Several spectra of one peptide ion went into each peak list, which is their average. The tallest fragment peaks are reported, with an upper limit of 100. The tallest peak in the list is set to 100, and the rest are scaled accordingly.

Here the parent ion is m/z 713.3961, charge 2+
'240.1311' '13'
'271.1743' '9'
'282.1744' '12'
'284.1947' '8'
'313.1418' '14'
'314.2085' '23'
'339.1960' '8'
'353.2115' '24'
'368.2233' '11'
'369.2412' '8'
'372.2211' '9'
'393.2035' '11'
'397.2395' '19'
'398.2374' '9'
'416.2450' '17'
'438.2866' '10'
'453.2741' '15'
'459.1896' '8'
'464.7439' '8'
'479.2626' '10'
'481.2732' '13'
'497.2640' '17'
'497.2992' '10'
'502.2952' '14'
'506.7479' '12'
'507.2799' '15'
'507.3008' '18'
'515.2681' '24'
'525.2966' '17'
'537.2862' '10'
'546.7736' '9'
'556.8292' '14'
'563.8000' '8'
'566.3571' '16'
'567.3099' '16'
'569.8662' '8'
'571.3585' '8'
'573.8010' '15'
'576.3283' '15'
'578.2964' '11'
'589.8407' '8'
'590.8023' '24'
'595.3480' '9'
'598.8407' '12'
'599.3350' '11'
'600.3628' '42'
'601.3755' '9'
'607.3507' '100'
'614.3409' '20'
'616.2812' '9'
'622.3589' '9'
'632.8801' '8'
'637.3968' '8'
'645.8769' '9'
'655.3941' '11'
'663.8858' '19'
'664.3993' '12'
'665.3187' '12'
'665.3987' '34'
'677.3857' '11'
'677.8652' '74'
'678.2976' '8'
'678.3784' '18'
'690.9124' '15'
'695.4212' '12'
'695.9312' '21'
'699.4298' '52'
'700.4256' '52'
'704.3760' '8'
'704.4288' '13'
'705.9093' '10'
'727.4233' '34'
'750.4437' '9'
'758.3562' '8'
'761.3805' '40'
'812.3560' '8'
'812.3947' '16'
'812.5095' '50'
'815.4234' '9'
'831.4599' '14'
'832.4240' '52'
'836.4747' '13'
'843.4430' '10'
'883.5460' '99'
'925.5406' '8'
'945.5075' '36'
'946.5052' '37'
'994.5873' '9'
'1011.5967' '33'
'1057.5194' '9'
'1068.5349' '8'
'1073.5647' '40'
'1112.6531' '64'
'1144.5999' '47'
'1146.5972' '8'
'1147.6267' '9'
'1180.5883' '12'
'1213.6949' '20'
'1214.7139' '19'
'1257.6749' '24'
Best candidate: APIAQLAGHSYAVK
Match probability: 99%
Mods: none
Chemical formula: C65H104N18O18
Calculated monoisotopic mass: 1424.7776 Da
Explained intensity: 30%
Order taken from the database: Y11-A12, V13-K14
Annotated peaks: b3+ (282.1744); b4+ (353.2115); a5+ (453.2741); HSYA internal (459.1896); b10-H2O++ (464.7439); b5+ (481.2732); y10++ (537.2862); b11-NH3++ (546.7736); y11-H2O++ (563.8000); y5+ (567.3099); b12++ (590.8023); a7+ (637.3968); b7+ (665.3987); y13++ (677.8652); y13++ isotope (678.3784); y6+ (704.3760); y7+ (761.3805); y8+ (832.4240); y9+ (945.5075); b10+ (946.5052); y10+ (1073.5647); y11+ (1144.5999); b12+ (1180.5883); y12+ (1257.6749)

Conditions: The material is from Zea mays. Fragmentation was carried out by CID.